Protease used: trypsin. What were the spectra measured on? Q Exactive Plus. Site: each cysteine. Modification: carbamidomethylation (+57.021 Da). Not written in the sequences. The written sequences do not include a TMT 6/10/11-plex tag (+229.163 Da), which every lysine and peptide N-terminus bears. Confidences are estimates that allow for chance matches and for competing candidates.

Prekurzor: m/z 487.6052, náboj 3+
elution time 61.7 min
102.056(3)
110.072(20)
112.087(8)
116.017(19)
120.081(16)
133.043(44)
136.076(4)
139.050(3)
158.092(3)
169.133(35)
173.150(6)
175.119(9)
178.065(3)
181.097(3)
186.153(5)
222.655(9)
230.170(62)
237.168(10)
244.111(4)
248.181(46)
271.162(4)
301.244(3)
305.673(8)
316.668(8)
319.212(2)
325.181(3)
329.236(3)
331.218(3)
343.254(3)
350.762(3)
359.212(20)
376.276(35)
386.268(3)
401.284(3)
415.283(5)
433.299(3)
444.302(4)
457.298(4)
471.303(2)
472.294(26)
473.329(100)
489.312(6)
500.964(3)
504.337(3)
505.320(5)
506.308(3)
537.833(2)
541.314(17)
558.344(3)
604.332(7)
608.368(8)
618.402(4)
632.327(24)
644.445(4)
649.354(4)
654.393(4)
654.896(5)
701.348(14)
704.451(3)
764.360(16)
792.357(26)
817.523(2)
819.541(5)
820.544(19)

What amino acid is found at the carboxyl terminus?
Lysine, K.

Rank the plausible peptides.
EICCPVPK
Est. probability: 0.98

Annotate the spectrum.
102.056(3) imm E
110.072(20) unassigned
112.087(8) unassigned
116.017(19) unassigned
120.081(16) unassigned
133.043(44) imm C(cam)
136.076(4) unassigned
139.050(3) unassigned
158.092(3) unassigned
169.133(35) unassigned
173.150(6) unassigned
175.119(9) unassigned
178.065(3) unassigned
181.097(3) unassigned
186.153(5) unassigned
222.655(9) unassigned
230.170(62) cleaved tag
237.168(10) y2++
244.111(4) unassigned
248.181(46) unassigned
271.162(4) unassigned
301.244(3) unassigned
305.673(8) unassigned
316.668(8) unassigned
319.212(2) unassigned
325.181(3) unassigned
329.236(3) unassigned
331.218(3) a1
343.254(3) unassigned
350.762(3) unassigned
359.212(20) b1
376.276(35) y1
386.268(3) unassigned
401.284(3) unassigned
415.283(5) unassigned
433.299(3) unassigned
444.302(4) a2
457.298(4) unassigned
471.303(2) unassigned
472.294(26) b2
473.329(100) y2
489.312(6) unassigned
500.964(3) unassigned
504.337(3) unassigned
505.320(5) unassigned
506.308(3) unassigned
537.833(2) unassigned
541.314(17) unassigned
558.344(3) unassigned
604.332(7) a3
608.368(8) unassigned
618.402(4) unassigned
632.327(24) b3
644.445(4) unassigned
649.354(4) unassigned
654.393(4) unassigned
654.896(5) unassigned
701.348(14) unassigned
704.451(3) unassigned
764.360(16) a4
792.357(26) b4
817.523(2) unassigned
819.541(5) unassigned
820.544(19) unassigned